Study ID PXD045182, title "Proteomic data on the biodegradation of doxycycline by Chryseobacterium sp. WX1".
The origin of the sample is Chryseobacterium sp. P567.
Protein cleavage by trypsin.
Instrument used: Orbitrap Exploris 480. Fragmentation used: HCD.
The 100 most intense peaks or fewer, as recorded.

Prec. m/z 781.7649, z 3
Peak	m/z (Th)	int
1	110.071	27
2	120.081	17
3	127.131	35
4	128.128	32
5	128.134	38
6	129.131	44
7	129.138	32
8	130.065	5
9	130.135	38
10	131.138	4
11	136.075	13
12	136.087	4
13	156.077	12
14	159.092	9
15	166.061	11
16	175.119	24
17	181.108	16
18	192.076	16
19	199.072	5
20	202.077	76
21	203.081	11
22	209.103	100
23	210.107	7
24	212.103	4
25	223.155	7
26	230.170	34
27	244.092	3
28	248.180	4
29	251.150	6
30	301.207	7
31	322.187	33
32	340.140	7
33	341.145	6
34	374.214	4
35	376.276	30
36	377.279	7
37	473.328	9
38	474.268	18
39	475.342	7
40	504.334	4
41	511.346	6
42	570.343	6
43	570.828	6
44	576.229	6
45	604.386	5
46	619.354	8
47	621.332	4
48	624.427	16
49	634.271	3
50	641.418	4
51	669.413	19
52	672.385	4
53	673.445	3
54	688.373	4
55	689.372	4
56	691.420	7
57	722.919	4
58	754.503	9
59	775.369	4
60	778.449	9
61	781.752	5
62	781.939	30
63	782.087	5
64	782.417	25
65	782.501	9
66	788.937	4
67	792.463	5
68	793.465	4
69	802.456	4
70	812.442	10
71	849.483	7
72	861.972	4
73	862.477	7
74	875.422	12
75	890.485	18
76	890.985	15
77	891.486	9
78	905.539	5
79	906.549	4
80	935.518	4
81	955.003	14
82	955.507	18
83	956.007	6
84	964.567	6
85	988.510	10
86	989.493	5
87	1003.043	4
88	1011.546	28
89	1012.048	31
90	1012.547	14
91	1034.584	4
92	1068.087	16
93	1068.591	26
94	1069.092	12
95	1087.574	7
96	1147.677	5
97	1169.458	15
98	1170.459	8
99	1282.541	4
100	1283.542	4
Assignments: y_1 +R 175.119, y_4 +ALD 474.268, y_8 875.422, y_9 +I 988.510, y_10 +V 1087.574, y_11++ +K[TMT6plex] 722.919, y_13++ +FM 861.972, y_14++ +G 890.485, y_15++ +E 955.003, y_16++ +L 1011.546, y_17++ +I 1068.087, b_2 +AH 209.103, b_3 +I 322.187, b_6 +LEG 621.332, y_16-NH3++ 1003.043, a_2 181.108, imm. H 110.071, imm. F 120.081, whole tag 230.170, reporter ion 127.131, reporter ion 128.128, reporter ion 128.134, reporter ion 129.131, reporter ion 129.138, reporter ion 130.135, reporter ion 131.138, b_2 isotope 210.107, y_13++ isotope 862.477, y_14++ isotope 890.985, y_14++ 2nd isotope 891.486, y_15++ isotope 955.507, y_15++ 2nd isotope 956.007, y_16++ isotope 1012.048, y_16++ 2nd isotope 1012.547, y_17++ isotope 1068.591, y_17++ 2nd isotope 1069.092
Hits:
  AHILEGFMK[TMT6plex]VIGTQDALDR (very likely, 90%)
Calculated monoisotopic mass: 2342.2619 Da; Bond coverage: 11 of 18; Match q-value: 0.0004; Source protein: DNA gyrase subunit A (gyrA, A0AAD0YRM2); Position in protein: 375-393